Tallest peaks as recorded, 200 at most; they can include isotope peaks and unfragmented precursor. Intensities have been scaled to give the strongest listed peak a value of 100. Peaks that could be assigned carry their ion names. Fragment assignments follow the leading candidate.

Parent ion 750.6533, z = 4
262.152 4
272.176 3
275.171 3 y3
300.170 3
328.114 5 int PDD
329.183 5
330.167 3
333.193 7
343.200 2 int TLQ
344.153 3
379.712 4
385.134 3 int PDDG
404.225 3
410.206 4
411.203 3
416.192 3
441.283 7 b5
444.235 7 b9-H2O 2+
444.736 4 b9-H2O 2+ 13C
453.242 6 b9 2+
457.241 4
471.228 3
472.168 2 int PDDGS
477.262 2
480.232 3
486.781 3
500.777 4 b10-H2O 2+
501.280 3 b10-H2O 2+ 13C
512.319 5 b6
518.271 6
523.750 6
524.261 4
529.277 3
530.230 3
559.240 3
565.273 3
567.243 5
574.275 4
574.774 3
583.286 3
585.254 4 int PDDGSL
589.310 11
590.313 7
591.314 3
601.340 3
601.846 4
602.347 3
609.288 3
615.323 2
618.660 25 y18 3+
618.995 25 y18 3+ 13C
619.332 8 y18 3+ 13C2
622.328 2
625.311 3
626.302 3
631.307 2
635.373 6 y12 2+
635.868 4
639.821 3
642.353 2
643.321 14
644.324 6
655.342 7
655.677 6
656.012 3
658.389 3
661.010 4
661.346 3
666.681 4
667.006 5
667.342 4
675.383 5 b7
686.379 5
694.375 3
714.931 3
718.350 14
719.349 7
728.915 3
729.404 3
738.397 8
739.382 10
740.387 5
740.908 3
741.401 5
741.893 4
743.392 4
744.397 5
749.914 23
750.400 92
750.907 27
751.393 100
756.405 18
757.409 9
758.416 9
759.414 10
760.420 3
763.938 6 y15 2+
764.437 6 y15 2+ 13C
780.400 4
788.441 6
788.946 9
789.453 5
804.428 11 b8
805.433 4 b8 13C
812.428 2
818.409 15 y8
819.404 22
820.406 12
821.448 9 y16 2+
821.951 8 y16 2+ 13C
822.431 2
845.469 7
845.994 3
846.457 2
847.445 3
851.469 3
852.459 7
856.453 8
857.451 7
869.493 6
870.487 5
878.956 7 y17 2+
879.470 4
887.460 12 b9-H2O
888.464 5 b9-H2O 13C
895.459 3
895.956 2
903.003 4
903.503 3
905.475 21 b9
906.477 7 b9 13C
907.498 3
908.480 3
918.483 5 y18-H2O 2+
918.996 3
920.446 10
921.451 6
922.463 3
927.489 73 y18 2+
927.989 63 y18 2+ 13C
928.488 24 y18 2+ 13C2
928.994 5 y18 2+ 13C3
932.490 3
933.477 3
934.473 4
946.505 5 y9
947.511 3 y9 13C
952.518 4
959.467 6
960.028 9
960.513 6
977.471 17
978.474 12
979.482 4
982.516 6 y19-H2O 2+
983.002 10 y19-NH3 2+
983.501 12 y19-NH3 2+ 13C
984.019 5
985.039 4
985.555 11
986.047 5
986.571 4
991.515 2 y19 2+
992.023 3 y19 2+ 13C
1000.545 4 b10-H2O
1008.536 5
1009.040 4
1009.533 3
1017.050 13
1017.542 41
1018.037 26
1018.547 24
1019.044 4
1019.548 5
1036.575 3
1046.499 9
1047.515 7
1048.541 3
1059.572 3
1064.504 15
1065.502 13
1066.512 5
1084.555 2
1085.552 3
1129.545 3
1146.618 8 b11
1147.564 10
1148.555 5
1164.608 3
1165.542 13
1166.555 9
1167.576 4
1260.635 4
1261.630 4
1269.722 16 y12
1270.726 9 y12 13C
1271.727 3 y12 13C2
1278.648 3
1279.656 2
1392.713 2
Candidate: KAAAVAYETLQPDDGSLPLLKPMSEVAGK (90%)
Modified residues: none | Theoretical neutral mass: 2998.5685 Da | Matched intensity: 31% | Stretches of unproven order: K1-V5, G15-L17, P18-L20, P22-V26, A27-K29

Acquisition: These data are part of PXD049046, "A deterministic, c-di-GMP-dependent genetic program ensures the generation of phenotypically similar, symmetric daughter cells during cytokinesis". Organism: Myxococcus xanthus. Peptides were produced with trypsin as the protease. MS instrument: Orbitrap Exploris 480 | fragmentation: HCD.